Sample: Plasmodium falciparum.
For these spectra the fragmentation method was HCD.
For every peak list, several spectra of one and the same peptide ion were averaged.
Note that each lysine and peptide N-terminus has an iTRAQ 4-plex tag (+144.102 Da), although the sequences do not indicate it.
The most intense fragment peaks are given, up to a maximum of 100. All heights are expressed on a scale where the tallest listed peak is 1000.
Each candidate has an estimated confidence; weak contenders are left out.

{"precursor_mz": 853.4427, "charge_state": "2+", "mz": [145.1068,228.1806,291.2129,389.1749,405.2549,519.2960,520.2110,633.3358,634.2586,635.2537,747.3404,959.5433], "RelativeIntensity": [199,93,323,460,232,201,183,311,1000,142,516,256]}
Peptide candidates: {"EDMNILNVNNNK": 0.99}
Formula: C65[13C]6H120N20[15N]2O24S; Cleavages seen: 8 of 11; Order not shown by the fragments: E1-D2, L6-V8
Fragment annotation:
145.1068,tag ion
291.2129,y1
389.1749,b2
405.2549,y2
519.2960,y3
520.2110,b3
633.3358,y4
634.2586,b4
635.2537,b4 13C
747.3404,b5
959.5433,y7